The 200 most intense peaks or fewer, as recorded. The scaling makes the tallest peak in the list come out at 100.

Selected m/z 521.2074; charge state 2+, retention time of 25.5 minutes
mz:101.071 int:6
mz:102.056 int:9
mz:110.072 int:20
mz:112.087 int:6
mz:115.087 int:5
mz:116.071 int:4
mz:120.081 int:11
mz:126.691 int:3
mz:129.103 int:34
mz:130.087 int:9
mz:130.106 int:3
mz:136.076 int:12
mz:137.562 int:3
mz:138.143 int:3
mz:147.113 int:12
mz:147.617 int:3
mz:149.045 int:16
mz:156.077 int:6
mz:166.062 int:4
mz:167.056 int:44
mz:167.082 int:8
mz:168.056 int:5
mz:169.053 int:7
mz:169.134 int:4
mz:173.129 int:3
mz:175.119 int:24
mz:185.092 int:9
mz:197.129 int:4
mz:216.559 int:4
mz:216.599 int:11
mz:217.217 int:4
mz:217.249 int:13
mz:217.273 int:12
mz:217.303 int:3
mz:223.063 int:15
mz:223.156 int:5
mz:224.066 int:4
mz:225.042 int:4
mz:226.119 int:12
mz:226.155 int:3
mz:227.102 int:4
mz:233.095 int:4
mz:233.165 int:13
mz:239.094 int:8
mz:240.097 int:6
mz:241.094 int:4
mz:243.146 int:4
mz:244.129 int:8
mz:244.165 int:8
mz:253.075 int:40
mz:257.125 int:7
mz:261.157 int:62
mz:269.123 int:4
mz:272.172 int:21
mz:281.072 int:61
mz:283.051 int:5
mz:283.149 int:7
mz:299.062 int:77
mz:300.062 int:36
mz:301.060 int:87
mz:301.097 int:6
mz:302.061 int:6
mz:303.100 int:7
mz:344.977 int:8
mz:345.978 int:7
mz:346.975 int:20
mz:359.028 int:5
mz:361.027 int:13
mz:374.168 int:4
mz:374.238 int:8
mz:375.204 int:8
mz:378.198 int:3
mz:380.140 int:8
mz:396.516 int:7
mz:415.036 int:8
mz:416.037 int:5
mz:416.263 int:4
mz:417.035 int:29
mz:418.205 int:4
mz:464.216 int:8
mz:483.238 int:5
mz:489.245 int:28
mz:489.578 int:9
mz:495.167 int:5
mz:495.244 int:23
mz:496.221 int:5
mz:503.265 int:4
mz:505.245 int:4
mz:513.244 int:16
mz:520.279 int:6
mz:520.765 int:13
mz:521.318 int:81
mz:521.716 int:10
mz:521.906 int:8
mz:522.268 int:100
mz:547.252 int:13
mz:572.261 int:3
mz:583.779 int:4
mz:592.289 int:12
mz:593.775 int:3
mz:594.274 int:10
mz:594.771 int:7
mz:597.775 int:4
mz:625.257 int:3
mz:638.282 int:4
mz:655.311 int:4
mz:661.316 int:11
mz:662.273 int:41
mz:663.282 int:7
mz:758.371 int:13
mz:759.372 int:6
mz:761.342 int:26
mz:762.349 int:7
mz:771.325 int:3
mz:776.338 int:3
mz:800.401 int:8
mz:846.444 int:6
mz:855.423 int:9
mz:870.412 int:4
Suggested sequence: C[Pyro-carbamidomethyl]HVDENER
P(correct): 60%
Fragment assignments: y1 +R at 175.119 | y3 +NE at 418.205 | y4 +E at 547.252 | y5 +D at 662.273 | y6 +V at 761.342 | b2 +C[Pyro-carbamidomethyl]H at 281.072 | b3 +V at 380.140 | b4 +D at 495.167 | a2 at 253.075 | immonium E at 102.056 | immonium H at 110.072 | immonium R-NH3 at 112.087 | y5 13C at 663.282 | y6 13C at 762.349

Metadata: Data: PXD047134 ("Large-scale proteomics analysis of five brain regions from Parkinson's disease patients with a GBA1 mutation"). The origin of the sample is Homo sapiens. Sample details: material: brain tissue; clinical group: idiopathic Parkinson's disease. enzyme=trypsin. Mass spectrometer Q Exactive HF, fragmentation HCD.